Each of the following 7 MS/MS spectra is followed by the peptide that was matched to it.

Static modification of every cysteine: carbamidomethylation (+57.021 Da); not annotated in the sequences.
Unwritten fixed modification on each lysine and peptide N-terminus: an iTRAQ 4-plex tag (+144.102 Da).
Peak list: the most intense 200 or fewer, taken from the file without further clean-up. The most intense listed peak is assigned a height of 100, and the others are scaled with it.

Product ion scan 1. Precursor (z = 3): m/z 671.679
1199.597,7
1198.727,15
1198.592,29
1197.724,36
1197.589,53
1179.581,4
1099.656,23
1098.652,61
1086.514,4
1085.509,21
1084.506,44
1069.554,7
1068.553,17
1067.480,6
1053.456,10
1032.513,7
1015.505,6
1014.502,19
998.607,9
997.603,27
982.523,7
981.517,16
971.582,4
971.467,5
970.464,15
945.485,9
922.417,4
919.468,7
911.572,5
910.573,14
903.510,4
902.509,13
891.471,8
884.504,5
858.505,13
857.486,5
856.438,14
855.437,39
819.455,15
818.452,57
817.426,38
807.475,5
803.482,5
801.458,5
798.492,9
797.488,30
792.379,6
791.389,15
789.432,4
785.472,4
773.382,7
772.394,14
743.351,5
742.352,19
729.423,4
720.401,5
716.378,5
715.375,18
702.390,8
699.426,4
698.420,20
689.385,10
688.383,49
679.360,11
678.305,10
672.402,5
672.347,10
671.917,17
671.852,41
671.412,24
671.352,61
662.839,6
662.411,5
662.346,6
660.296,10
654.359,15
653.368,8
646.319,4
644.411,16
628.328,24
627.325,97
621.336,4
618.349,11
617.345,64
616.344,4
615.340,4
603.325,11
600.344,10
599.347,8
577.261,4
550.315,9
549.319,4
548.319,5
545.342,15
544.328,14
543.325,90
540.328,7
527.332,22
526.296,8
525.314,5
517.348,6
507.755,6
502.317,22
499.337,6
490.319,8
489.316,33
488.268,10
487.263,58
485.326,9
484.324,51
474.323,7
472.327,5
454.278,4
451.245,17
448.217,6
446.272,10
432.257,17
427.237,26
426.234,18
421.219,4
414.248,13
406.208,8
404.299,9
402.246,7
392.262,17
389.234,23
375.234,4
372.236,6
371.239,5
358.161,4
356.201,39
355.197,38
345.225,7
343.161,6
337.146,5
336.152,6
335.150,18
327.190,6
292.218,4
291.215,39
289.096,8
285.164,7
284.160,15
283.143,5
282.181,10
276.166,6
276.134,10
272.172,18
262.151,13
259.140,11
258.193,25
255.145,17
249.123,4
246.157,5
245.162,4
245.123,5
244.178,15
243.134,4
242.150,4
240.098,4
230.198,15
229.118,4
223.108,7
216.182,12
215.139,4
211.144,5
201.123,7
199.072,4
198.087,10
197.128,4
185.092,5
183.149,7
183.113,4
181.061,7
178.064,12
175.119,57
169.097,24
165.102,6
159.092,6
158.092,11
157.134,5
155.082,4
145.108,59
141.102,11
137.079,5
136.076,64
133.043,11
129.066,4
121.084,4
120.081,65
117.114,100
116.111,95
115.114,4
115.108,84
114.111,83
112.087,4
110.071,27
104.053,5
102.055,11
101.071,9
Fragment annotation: y1 at 175.12 | y2 at 262.15 | y3 at 375.23 | y4 at 446.27 | y5 at 543.33 | y7 at 818.45 | y8 at 981.52 | y9 at 1068.55 | b1 at 258.19 | b2 at 389.23 | b3 at 502.32 | b4 at 617.35 | b5 at 688.38 | b6 at 817.43 | b7 at 945.49 | b8 at 1032.51 | y1-NH3 at 158.09 | y2-NH3 at 245.12 | y5-H2O at 525.31 | y5-NH3 at 526.30 | y6-H2O at 653.37 | y6-NH3 at 654.36 | y6-H2O 2+ at 327.19 | y10-NH3 at 1179.58 | b8-H2O at 1014.50 | a1 at 230.20 | a3 at 474.32 | a6 at 789.43 | int. PAI at 282.18 | imm(Q) at 101.07 | imm(E) at 102.06 | imm(M) at 104.05 | imm(R-NH3) at 112.09 | imm(F) at 120.08 | imm(Y) at 136.08 | whole tag at 145.11 | reporter ion at 114.11 | reporter ion at 115.11 | reporter ion at 115.11 | reporter ion at 116.11 | reporter ion at 117.11 | imm(F) 13C at 121.08 | imm(Y) 13C at 137.08 | y5 13C at 544.33 | b4 13C at 618.35 | b5 13C at 689.39 | y7 13C at 819.46 | y8 13C at 982.52 | b8-H2O 13C at 1015.51 | y9 13C at 1069.55
Rank 1: LMIDAEQSYFQPAISR, 0.99
Calculated monoisotopic mass: 2012.0159 Da
Backbone bonds with an ion: 14 of 15

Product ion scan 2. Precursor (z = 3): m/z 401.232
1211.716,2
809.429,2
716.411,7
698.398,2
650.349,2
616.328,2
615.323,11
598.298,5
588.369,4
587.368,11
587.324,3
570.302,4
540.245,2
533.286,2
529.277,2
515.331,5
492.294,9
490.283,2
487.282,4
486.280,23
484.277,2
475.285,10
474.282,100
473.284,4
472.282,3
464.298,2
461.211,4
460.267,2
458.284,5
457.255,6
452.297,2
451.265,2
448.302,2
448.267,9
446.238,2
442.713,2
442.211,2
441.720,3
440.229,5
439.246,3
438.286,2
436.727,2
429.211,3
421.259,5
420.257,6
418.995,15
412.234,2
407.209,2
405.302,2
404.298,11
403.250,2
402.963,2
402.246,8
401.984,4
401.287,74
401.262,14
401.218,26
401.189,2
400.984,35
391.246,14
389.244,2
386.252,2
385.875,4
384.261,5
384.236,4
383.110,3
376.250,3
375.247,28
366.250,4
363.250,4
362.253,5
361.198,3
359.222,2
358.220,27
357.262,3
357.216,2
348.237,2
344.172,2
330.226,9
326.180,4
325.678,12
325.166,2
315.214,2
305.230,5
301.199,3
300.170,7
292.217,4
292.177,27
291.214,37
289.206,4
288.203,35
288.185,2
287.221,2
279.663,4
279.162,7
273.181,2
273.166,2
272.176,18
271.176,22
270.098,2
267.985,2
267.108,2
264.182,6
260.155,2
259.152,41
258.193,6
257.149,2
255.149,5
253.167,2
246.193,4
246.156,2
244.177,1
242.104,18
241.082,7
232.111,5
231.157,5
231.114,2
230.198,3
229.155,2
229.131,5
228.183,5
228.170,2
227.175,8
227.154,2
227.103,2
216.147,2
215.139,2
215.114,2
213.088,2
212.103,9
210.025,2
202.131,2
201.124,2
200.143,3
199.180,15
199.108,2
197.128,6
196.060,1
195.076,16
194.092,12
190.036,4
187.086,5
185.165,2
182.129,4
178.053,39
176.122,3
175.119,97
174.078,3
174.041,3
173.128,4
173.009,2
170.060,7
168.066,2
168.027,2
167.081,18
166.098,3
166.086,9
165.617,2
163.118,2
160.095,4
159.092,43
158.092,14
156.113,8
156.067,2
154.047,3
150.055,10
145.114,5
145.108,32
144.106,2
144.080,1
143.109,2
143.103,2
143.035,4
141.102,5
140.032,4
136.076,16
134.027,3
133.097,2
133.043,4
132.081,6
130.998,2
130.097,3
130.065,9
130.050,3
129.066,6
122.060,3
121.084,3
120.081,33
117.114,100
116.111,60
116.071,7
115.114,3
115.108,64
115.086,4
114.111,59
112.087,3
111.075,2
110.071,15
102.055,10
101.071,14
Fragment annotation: y1 at 175.12 | y2 at 288.20 | y3 at 474.28 | y4 at 587.37 | y5 at 716.41 | b1 at 259.15 | b2 at 358.22 | b3 at 486.28 | b4 at 615.32 | y1-NH3 at 158.09 | y2-NH3 at 271.18 | y3-NH3 at 457.26 | y3-NH3 2+ at 229.13 | y5-H2O at 698.40 | b4-NH3 at 598.30 | a1 at 231.16 | a2 at 330.23 | a3 at 458.28 | a4 at 587.32 | int. ELW at 429.21 | imm(Q) at 101.07 | imm(E) at 102.06 | imm(R-NH3) at 112.09 | imm(W) at 159.09 | whole tag at 145.11 | reporter ion at 114.11 | reporter ion at 115.11 | reporter ion at 115.11 | reporter ion at 116.11 | reporter ion at 117.11 | imm(W) 13C at 160.10 | y1 13C at 176.12 | b1 13C at 260.16 | y2 13C at 289.21 | b2 13C at 359.22 | y3 13C at 475.29 | b3 13C at 487.28 | y4 13C at 588.37 | b4 13C at 616.33
Rank 1: NVQELWLR, 0.99
Calculated monoisotopic mass: 1200.6737 Da
Backbone bonds with an ion: 7 of 7

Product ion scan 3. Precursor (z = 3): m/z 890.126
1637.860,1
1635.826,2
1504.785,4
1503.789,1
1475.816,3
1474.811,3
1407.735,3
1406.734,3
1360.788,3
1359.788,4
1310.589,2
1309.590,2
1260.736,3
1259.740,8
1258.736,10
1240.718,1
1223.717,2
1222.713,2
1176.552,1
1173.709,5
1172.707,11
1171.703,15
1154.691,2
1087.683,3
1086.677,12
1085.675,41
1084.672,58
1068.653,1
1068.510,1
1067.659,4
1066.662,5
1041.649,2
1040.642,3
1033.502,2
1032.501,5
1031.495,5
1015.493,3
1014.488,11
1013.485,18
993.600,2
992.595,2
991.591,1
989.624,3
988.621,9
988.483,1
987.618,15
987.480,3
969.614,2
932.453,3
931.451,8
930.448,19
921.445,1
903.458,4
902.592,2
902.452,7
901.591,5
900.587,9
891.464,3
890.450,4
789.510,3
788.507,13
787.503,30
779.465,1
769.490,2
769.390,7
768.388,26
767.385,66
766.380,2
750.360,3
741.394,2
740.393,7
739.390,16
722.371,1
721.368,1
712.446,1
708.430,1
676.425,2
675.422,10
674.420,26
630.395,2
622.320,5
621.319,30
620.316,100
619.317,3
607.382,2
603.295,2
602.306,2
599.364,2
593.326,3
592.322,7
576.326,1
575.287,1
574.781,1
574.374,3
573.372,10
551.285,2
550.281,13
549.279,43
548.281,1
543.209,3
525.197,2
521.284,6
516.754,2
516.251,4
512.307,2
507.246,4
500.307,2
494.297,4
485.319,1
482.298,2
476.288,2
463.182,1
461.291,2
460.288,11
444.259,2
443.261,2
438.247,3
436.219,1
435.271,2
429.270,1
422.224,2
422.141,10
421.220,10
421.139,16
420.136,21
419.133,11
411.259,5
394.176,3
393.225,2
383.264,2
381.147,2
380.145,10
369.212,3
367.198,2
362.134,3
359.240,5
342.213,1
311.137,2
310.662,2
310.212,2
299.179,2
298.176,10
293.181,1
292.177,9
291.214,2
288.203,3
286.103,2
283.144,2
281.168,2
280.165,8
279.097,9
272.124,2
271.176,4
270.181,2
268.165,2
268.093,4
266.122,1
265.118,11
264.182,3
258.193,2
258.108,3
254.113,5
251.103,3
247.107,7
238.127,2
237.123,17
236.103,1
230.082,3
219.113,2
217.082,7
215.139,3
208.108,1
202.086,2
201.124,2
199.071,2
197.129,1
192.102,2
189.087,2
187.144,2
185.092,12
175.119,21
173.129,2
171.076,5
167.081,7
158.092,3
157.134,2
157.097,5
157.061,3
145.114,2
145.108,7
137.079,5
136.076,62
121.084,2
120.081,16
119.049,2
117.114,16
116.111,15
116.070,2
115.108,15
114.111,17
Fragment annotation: y1 at 175.12 | y2 at 288.20 | y3 at 359.24 | y4 at 460.29 | y5 at 573.37 | y6 at 674.42 | y7 at 787.50 | y8 at 900.59 | y9 at 987.62 | y10 at 1084.67 | y11 at 1171.70 | y12 at 1258.74 | y13 at 1359.79 | y14 at 1474.81 | y15 at 1637.86 | b1 at 292.18 | b2 at 421.22 | b3 at 549.28 | b4 at 620.32 | b5 at 767.39 | b6 at 930.45 | b7 at 1031.50 | b9 at 1309.59 | y1-NH3 at 158.09 | y2-NH3 at 271.18 | y3-NH3 at 342.21 | y4-NH3 at 443.26 | y7-H2O at 769.49 | y9-H2O at 969.61 | y10-H2O at 1066.66 | y12-H2O at 1240.72 | b4-H2O at 602.31 | b4-NH3 at 603.30 | b5-NH3 at 750.36 | b7-H2O at 1013.49 | b8-H2O at 1176.55 | a1 at 264.18 | a2 at 393.23 | a3 at 521.28 | a4 at 592.32 | a5 at 739.39 | a6 at 902.45 | int. SP-CO at 157.10 | int. SP-H2O at 167.08 | int. TS-H2O at 171.08 | int. SI-CO at 173.13 | int. SP at 185.09 | int. LT-CO at 187.14 | int. TS at 189.09 | int. LT-H2O at 197.13 | int. DT-H2O at 199.07 | int. SI at 201.12 | int. LT at 215.14 | int. DT at 217.08 | int. AF at 219.11 | int. YT-CO at 237.12 | int. YT-H2O at 247.11 | int. YD-CO at 251.10 | int. SSP-H2O at 254.11 | int. EQ at 258.11 | int. YT at 265.12 | int. SSP at 272.12 | int. YD at 279.10 | int. PSI-H2O at 280.17 | int. FY-CO at 283.14 | int. PSI at 298.18 | int. FY at 311.14 | int. TYD-H2O at 362.13 | int. TYD at 380.15 | int. PSIL at 411.26 | int. LTLT at 429.27 | int. PSILT at 512.31 | int. YTYD at 543.21 | imm(F) at 120.08 | imm(Y) at 136.08 | whole tag at 145.11 | reporter ion at 114.11 | reporter ion at 115.11 | reporter ion at 116.11 | reporter ion at 117.11 | imm(F) 13C at 121.08 | imm(Y) 13C at 137.08 | int. YT-CO 13C at 238.13 | int. YT 13C at 266.12 | int. PSI-H2O 13C at 281.17 | b1 13C at 293.18 | int. PSI 13C at 299.18 | int. TYD 13C at 381.15 | b2 13C at 422.22 | y4 13C at 461.29 | b3 13C at 550.28 | b3 13C2 at 551.29 | y5 13C at 574.37 | a4 13C at 593.33 | b4 13C at 621.32 | b4 13C2 at 622.32 | y6 13C at 675.42 | y6 13C2 at 676.43 | a5 13C at 740.39 | a5 13C2 at 741.39 | b5 13C at 768.39 | b5 13C2 at 769.39 | y7 13C at 788.51 | y7 13C2 at 789.51 | y8 13C at 901.59 | y8 13C2 at 902.59 | a6 13C at 903.46 | b6 13C at 931.45 | b6 13C2 at 932.45 | y9 13C at 988.62 | y9 13C2 at 989.62 | b7-H2O 13C at 1014.49 | b7-H2O 13C2 at 1015.49 | b7 13C at 1032.50 | b7 13C2 at 1033.50 | y10-H2O 13C at 1067.66 | y10-H2O 13C2 at 1068.65 | y10 13C at 1085.68 | y10 13C2 at 1086.68 | y10 13C3 at 1087.68 | y11 13C at 1172.71 | y11 13C2 at 1173.71 | y12 13C at 1259.74 | y12 13C2 at 1260.74 | b9 13C at 1310.59 | y13 13C at 1360.79 | y14 13C at 1475.82
Rank 1: FEQAFYTYDTSSPSILTLTAIR, 0.99
Calculated monoisotopic mass: 2667.3554 Da
Backbone bonds with an ion: 21 of 21

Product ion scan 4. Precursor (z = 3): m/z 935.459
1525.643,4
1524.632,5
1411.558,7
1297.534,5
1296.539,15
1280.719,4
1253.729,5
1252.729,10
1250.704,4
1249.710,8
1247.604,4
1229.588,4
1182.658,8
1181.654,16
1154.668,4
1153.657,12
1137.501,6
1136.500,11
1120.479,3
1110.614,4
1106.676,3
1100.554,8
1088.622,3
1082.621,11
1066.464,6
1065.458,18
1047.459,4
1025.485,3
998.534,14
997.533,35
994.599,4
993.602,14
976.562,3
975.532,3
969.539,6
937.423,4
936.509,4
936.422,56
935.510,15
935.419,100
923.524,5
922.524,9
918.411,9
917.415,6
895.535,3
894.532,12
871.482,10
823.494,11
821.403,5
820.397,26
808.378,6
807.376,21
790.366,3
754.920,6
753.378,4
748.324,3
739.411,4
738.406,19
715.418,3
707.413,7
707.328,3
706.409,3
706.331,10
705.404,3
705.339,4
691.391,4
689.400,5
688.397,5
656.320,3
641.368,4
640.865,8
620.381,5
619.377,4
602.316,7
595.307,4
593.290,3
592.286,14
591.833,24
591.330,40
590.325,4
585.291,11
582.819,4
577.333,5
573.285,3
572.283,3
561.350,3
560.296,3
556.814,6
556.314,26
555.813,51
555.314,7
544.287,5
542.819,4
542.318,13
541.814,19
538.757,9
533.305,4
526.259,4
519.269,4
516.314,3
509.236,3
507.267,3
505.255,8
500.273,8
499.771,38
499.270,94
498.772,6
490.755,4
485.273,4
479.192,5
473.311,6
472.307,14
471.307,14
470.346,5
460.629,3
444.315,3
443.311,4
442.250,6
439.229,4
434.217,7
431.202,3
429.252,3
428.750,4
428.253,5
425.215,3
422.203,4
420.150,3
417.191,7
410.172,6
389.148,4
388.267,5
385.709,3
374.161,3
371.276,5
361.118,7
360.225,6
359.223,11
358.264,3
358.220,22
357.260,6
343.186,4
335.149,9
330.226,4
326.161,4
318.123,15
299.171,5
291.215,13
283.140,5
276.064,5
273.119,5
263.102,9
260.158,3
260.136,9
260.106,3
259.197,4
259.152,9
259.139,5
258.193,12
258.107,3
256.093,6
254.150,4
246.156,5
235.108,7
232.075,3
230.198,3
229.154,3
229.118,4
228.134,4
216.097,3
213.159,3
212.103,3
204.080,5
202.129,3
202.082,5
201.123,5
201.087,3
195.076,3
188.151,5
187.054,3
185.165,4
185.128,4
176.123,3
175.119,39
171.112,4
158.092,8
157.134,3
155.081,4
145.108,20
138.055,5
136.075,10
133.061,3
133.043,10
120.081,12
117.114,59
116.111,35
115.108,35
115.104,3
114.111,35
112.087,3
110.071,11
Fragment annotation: y1 at 175.12 | y2 at 335.15 | y3 at 434.22 | y4 at 505.26 | y5 at 592.29 | y6 at 706.33 | y7 at 807.38 | y9 at 1065.46 | y10 at 1136.50 | y11 at 1296.54 | y12 at 1411.56 | y13 at 1524.63 | b1 at 260.14 | b3 at 602.32 | b5 2+ at 385.71 | b6 2+ at 442.25 | b7 at 997.53 | b7 2+ at 499.27 | b8 at 1110.61 | b8 2+ at 555.81 | b9 at 1181.65 | b9 2+ at 591.33 | b10 at 1280.72 | b10 2+ at 640.87 | b12 2+ at 754.92 | y1-NH3 at 158.09 | y2-NH3 at 318.12 | y3-NH3 at 417.19 | y8-H2O at 918.41 | y9-H2O at 1047.46 | b3-NH3 at 585.29 | b5-NH3 at 753.38 | b7-NH3 2+ at 490.76 | b9-NH3 2+ at 582.82 | b11-H2O 2+ at 688.40 | a7 at 969.54 | a8 at 1082.62 | a9 at 1153.66 | a10 at 1252.73 | int. AL-CO at 157.13 | int. AV at 171.11 | int. AL at 185.13 | int. VL-CO at 185.17 | int. AE at 201.09 | int. LD-CO at 201.12 | int. NS at 202.08 | int. CA-CO at 204.08 | int. VL at 213.16 | int. TN at 216.10 | int. LN at 228.13 | int. LD at 229.12 | int. CA at 232.08 | int. VC at 260.11 | int. NSA at 273.12 | int. DC at 276.06 | int. ALN at 299.17 | int. WR at 343.19 | int. CAE at 361.12 | int. LDC at 389.15 | imm(R-NH3) at 112.09 | imm(C(cam)) at 133.04 | whole tag at 145.11 | reporter ion at 114.11 | reporter ion at 115.10 | reporter ion at 115.11 | reporter ion at 116.11 | reporter ion at 117.11 | y1 13C at 176.12 | b7 2+ 13C at 499.77 | b7 2+ 13C2 at 500.27 | b8 2+ 13C at 556.31 | b8 2+ 13C2 at 556.81 | b9 2+ 13C at 591.83 | y5 13C at 593.29 | b10 2+ 13C at 641.37 | y6 13C at 707.33 | y7 13C at 808.38 | b7 13C at 998.53 | y9 13C at 1066.46 | y10 13C at 1137.50 | a9 13C at 1154.67 | b9 13C at 1182.66 | a10 13C at 1253.73 | y11 13C at 1297.53 | y13 13C at 1525.64
Rank 1: DWRPALNLAVLDCAEETNSAVCR, 0.99
Calculated monoisotopic mass: 2803.3503 Da
Backbone bonds with an ion: 19 of 22

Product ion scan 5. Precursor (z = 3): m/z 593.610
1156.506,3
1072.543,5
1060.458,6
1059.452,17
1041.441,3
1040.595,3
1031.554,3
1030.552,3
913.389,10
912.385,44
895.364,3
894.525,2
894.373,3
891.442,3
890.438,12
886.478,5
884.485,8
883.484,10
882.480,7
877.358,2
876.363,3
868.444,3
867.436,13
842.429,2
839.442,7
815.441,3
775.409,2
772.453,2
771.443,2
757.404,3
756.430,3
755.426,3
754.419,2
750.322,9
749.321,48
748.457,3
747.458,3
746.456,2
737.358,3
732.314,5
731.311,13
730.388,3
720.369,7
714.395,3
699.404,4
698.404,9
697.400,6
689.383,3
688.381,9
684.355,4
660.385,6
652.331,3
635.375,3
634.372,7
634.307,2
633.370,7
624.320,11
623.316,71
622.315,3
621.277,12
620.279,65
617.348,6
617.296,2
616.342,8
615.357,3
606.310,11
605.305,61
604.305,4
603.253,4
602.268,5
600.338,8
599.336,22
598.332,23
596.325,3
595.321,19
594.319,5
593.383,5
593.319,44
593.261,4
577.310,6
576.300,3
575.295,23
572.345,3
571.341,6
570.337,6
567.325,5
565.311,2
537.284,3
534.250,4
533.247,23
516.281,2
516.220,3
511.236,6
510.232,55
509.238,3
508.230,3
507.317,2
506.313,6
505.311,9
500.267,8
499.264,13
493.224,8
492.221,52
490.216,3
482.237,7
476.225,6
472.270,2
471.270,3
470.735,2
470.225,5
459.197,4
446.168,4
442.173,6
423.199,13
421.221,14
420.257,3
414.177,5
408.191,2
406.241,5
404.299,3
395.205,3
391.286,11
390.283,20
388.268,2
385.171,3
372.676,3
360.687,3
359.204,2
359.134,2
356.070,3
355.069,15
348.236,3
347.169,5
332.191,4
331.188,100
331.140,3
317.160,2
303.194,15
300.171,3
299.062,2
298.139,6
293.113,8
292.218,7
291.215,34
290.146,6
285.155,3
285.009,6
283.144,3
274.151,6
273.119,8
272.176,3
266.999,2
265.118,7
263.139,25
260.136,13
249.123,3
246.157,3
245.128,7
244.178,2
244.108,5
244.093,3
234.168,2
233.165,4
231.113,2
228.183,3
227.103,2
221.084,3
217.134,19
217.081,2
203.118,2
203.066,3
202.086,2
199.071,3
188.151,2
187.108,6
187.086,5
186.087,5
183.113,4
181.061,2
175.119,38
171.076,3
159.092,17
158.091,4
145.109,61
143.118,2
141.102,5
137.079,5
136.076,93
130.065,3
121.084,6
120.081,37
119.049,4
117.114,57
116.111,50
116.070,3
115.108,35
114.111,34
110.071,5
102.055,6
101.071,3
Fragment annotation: y1 at 175.12 | y2 at 290.15 | y3 at 476.23 | y4 at 533.25 | y5 at 620.28 | y6 at 749.32 | y7 at 912.39 | y8 at 1059.45 | y9 at 1156.51 | b1 at 260.14 | b2 at 423.20 | b3 at 510.23 | b4 at 623.32 | b5 at 720.37 | b6 at 867.44 | y1-NH3 at 158.09 | y2-NH3 at 273.12 | y3-NH3 at 459.20 | y4-NH3 at 516.22 | y5-H2O at 602.27 | y5-NH3 at 603.25 | y6-H2O at 731.31 | y7-H2O at 894.37 | y7-NH3 at 895.36 | y8-H2O at 1041.44 | b3-H2O at 492.22 | b4-H2O at 605.31 | a2 at 395.21 | a3 at 482.24 | a4 at 595.32 | a6 at 839.44 | int. ES-H2O at 199.07 | int. ES at 217.08 | int. PF-CO at 217.13 | int. GW at 244.11 | int. PF at 245.13 | int. YE-CO at 265.12 | int. YE at 293.11 | int. SGW at 331.14 | int. GWD at 359.13 | int. PFY at 408.19 | int. SGWD at 446.17 | imm(E) at 102.06 | imm(F) at 120.08 | imm(Y) at 136.08 | imm(W) at 159.09 | whole tag at 145.11 | reporter ion at 114.11 | reporter ion at 115.11 | reporter ion at 116.11 | reporter ion at 117.11 | imm(F) 13C at 121.08 | imm(Y) 13C at 137.08 | b3-H2O 13C at 493.22 | b3 13C at 511.24 | y4 13C at 534.25 | a4 13C at 596.33 | b4-H2O 13C at 606.31 | y5 13C at 621.28 | b4 13C at 624.32 | y6-H2O 13C at 732.31 | y6 13C at 750.32 | b6 13C at 868.44 | y7 13C at 913.39 | y8 13C at 1060.46
Rank 1: DYSLPFYESGWDR, 0.99
Calculated monoisotopic mass: 1777.8070 Da
Backbone bonds with an ion: 12 of 12

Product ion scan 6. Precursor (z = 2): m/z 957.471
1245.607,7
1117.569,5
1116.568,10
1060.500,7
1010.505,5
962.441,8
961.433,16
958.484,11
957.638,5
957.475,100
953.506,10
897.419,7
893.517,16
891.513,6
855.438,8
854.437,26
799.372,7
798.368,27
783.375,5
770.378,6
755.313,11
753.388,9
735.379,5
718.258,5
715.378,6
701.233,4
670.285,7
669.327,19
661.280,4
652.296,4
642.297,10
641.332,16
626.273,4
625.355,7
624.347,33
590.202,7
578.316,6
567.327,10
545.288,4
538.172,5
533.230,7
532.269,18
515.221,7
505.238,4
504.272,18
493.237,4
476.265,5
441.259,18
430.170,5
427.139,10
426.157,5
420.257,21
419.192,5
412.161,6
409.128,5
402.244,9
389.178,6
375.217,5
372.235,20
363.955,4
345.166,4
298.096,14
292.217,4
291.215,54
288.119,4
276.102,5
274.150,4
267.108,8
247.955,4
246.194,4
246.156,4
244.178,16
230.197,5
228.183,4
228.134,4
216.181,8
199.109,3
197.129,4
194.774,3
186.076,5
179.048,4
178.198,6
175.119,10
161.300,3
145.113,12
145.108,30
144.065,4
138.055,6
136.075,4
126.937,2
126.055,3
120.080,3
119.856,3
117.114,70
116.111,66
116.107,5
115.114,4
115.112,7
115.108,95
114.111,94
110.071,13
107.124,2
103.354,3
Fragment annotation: y1 at 291.22 | y2 at 420.26 | y3 at 567.33 | y4 at 624.35 | y5 at 753.39 | y6 at 854.44 | y7 at 953.51 | y8 at 1116.57 | y9 at 1245.61 | b1 at 244.18 | b2 at 372.24 | b3 at 532.27 | b4 at 669.33 | b5 at 798.37 | b6 at 961.43 | b7 at 1060.50 | y2-H2O at 402.24 | y5-H2O at 735.38 | b4-NH3 at 652.30 | a1 at 216.18 | a3 at 504.27 | a4 at 641.33 | a5 at 770.38 | precursor 2+ at 957.48 | int. HE at 267.11 | int. TEG at 288.12 | int. CH at 298.10 | int. CHE-H2O at 409.13 | int. HEY-H2O at 412.16 | int. QCH at 426.16 | int. CHE at 427.14 | int. HEY at 430.17 | int. CHEY at 590.20 | imm(H) at 110.07 | imm(F) at 120.08 | imm(Y) at 136.08 | whole tag at 145.11 | reporter ion at 114.11 | reporter ion at 115.11 | reporter ion at 115.11 | reporter ion at 115.11 | reporter ion at 116.11 | reporter ion at 116.11 | reporter ion at 117.11 | y1 13C at 292.22 | y4 13C at 625.36 | b5 13C at 799.37 | y6 13C at 855.44 | b6 13C at 962.44 | y8 13C at 1117.57
Rank 1: VQCHEYVTEGFEK, 0.99
Calculated monoisotopic mass: 1912.9233 Da
Backbone bonds with an ion: 12 of 12

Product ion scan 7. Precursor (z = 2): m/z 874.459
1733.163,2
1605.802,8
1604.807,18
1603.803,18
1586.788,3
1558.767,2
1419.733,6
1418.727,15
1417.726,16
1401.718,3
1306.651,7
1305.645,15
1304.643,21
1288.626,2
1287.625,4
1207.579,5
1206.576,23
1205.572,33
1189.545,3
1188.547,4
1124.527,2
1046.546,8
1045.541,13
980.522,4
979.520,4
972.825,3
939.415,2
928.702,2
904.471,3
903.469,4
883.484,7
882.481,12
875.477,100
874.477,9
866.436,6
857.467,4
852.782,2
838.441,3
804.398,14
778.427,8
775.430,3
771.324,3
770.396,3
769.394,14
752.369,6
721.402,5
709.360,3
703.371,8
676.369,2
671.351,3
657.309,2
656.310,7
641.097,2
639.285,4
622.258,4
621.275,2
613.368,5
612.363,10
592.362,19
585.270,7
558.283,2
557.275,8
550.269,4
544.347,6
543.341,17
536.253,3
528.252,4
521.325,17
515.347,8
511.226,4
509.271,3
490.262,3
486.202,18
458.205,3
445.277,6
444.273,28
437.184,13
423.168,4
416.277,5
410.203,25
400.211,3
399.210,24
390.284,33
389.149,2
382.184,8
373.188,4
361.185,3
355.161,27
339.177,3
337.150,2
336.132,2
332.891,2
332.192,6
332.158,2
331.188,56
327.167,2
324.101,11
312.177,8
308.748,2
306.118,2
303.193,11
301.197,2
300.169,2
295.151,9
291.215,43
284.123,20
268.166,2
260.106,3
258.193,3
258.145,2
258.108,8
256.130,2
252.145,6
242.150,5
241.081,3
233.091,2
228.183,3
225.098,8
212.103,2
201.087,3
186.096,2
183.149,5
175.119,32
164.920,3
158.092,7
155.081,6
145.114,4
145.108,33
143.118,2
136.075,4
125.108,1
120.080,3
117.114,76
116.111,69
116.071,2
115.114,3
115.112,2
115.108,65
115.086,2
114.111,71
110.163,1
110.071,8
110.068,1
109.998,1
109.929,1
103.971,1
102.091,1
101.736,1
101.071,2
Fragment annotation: y1 at 175.12 | y2 at 312.18 | y3 at 399.21 | y4 at 528.25 | y5 at 656.31 | y6 at 769.39 | y7 at 882.48 | y8 at 1045.54 | y9 at 1205.57 | y10 at 1304.64 | y11 at 1417.73 | y11 2+ at 709.36 | b1 at 331.19 | b2 at 444.27 | b3 at 543.34 | b4 at 703.37 | b5 at 866.44 | b6 at 979.52 | y1-NH3 at 158.09 | y2-NH3 at 295.15 | y3-NH3 at 382.18 | y4-NH3 at 511.23 | y5-NH3 at 639.29 | y6-NH3 at 752.37 | y9-NH3 at 1188.55 | y10-NH3 at 1287.63 | a1 at 303.19 | a2 at 416.28 | a3 at 515.35 | a5 at 838.44 | int. SH at 225.10 | int. LQ at 242.15 | int. QE at 258.11 | int. VC at 260.11 | int. CY at 324.10 | int. LVC at 373.19 | int. VCY at 423.17 | int. CYL at 437.18 | int. LVCY at 536.25 | int. CYLL at 550.27 | imm(Q) at 101.07 | imm(H) at 110.07 | imm(Y) at 136.08 | whole tag at 145.11 | reporter ion at 114.11 | reporter ion at 115.11 | reporter ion at 115.11 | reporter ion at 115.11 | reporter ion at 116.11 | reporter ion at 117.11 | b1 13C at 332.19 | y3 13C at 400.21 | b2 13C at 445.28 | b3 13C at 544.35 | y5 13C at 657.31 | y6 13C at 770.40 | y7 13C at 883.48 | b6 13C at 980.52 | y8 13C at 1046.55 | y9-NH3 13C at 1189.55 | y9 13C at 1206.58 | y9 13C2 at 1207.58 | y10-NH3 13C at 1288.63 | y10 13C at 1305.65 | y10 13C2 at 1306.65 | y11 13C at 1418.73 | y11 13C2 at 1419.73
Rank 1: WLVCYLLQESHR, 0.99
Calculated monoisotopic mass: 1746.8997 Da
Backbone bonds with an ion: 11 of 11

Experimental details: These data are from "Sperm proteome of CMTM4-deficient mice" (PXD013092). The biological source of the sample is Mus musculus. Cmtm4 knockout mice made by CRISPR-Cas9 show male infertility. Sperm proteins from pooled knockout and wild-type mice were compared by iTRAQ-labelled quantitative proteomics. Sample conditions: material: sperm; itraq mix: Cmtm4 knockout and wild type. Digested with trypsin. Source instrument: Q Exactive.